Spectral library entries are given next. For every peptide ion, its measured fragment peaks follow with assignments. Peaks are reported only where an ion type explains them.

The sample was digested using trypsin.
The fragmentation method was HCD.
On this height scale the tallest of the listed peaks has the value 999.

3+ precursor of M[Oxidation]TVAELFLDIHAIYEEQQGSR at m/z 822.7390
- 175.118; 249 "y1"
- 249.090; 650 "b2"
- 261.159; 199 "int(LF)"
- 330.154; 200 "b3-H2O"
- 348.155; 514 "b3"
- 659.317; 290 "y11++"
- 704.342; 304 "y6"
- 903.442; 404 "y15++"
- 959.982; 536 "y16++"
- 996.440; 748 "y8"
- 1036.496; 337 "b9"
- 1060.014; 618 "y18++"
- 1060.522; 911 "y18++ M+1"
- 1109.524; 999 "y9"
- 1180.551; 882 "y10"
- 1317.621; 712 "y11"
Match probability: 99%